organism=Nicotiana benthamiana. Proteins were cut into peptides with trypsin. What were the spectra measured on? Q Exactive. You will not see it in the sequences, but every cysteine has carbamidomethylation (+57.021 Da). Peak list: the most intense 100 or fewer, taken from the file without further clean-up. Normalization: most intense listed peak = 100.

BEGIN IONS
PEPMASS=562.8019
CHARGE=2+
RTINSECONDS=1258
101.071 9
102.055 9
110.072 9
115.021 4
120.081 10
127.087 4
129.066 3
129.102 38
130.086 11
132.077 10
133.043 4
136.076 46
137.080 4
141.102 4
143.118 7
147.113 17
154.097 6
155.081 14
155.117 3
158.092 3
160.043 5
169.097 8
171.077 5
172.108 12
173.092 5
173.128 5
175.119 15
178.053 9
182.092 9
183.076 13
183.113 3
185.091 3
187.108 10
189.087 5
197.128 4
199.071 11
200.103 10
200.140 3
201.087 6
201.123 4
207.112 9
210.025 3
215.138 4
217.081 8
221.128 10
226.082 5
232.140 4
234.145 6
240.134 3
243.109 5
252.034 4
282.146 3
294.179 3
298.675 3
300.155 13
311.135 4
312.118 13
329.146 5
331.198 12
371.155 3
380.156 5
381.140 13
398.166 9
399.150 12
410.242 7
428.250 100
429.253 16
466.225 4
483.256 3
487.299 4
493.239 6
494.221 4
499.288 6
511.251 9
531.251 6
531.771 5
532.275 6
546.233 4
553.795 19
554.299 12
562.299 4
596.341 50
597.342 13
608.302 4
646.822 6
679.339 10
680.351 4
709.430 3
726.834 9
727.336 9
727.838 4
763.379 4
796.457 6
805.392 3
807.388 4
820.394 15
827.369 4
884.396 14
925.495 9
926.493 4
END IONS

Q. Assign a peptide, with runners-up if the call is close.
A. QAESIPAPPSK
ID confidence: 99%

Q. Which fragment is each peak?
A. 101.071 a1, 102.055 E immonium, 129.102 y1-18, 130.086 y1-17, 141.102 internal PA-28, 147.113 y1, 169.097 internal PA, 172.108 a2, 173.092 internal AE-28, 173.128 internal SI-28, 182.092 b2-18, 183.076 b2-17, 183.113 internal SI-18, 185.091 internal PS, 189.087 internal ES-28, 199.071 internal ES-18, 200.103 b2, 201.087 internal AE, 201.123 internal SI, 217.081 internal ES, 234.145 y2, 282.146 internal PPS, 298.675 y6^2+, 311.135 b3-18, 312.118 b3-17, 329.146 b3, 331.198 y3, 398.166 b4-18, 399.150 b4-17, 410.242 y4-18, 428.250 y4, 429.253 y4 isotope, 499.288 y5, 511.251 b5-18, 553.795 p-18^2+, 554.299 p-18^2+ isotope, 596.341 y6, 597.342 y6 isotope, 608.302 b6-18, 679.339 b7-18, 709.430 y7, 796.457 y8, 925.495 y9, 926.493 y9 isotope

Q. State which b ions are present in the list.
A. b2 and b3.

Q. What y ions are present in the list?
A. y1, y2, y3, y4, y5, y6, y7, y8 and y9.

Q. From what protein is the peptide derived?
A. Elongation factor 1-gamma 2-like isoform X1 (LOC104212424, A0A1U7V0P8, Nicotiana sylvestris), residues 208 to 218; number of other genes with the same peptide: 3.